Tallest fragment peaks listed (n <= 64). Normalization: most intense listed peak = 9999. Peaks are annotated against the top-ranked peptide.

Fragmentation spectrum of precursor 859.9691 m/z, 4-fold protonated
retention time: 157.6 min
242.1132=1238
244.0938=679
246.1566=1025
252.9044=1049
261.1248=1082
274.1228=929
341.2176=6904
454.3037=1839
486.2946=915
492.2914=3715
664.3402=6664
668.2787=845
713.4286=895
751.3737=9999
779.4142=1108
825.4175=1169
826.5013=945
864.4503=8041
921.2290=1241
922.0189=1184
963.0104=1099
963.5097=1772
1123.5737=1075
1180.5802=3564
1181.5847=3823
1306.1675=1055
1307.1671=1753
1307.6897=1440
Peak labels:
mz,ion
246.1566,y2
492.2914,y4
664.3402,y6
751.3737,y7
864.4503,y8
963.5097,y9
1123.5737,y10
1180.5802,y11
963.0104,y18++
1306.1675,y24++
341.2176,b3
454.3037,b4
713.4286,b7
826.5013,b8
922.0189,b17-NH3++
261.1248,int. PY
1181.5847,y11 isotope
Candidates:
- NILITSALPYVNNVPHLGNIIGC[Carbamidomethyl]VLSGDVFAR 0.90
PTMs: carbamidomethylation on C23
Formula: C155H250N42O44S
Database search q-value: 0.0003
Taxon: Nematostella vectensis

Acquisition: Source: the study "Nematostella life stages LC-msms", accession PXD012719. Species sampled: Nematostella vectensis. Proteolytic enzyme: trypsin. Note that the data were acquired on Q Exactive with HCD fragmentation.